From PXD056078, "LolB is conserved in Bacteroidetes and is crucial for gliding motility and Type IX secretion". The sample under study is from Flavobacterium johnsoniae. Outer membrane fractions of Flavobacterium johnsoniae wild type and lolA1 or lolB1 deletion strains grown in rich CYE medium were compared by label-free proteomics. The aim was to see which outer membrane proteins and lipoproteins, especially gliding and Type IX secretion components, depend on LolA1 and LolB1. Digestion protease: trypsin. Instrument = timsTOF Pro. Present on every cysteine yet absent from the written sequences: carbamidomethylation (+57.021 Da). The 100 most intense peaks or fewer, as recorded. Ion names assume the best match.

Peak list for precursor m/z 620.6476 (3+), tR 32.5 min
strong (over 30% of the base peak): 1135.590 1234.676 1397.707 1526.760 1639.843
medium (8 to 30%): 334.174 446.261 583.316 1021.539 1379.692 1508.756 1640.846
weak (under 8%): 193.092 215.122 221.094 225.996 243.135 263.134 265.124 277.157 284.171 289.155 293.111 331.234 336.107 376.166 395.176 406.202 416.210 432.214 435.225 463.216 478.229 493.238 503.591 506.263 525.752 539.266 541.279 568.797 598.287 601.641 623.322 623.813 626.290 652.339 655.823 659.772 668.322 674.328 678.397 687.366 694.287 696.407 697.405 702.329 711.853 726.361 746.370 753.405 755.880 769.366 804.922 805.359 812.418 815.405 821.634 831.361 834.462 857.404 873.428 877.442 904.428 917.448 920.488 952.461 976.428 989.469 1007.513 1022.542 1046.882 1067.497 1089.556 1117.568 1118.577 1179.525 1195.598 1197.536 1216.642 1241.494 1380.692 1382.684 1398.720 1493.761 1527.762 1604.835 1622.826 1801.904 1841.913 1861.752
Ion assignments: y3 331.234, y4 446.261, y5 583.316, y6 696.407, y8 920.488, y9 1021.539, y10 1135.590, y11 1234.676, y12 1397.707, y13 1526.760, y14 1639.843, y15^3+ 601.641, b2 221.094, b3 334.174, b4 463.216, b5 626.290, b15^2+ 857.404, y4-NH3^2+ 215.122, y6-H2O 678.397, y10-H2O 1117.568, y10-NH3 1118.577, y11-H2O 1216.642, y12-H2O 1379.692, y13-H2O 1508.756, y14-NH3 1622.826, a4 435.225, a5 598.287, internal-LE 243.135, internal-YL 277.157, internal-EY 293.111, internal-YVNT 478.229, y9 M+1 1022.542, y12-H2O M+1 1380.692, y12 M+1 1398.720, y13 M+1 1527.762, y14 M+1 1640.846
Ranked matches:
1) GYLEYVNTSHIHDLAK (confidence 99%)
Calculated mass: 1858.9214 Da
Bonds covered: 13 of 15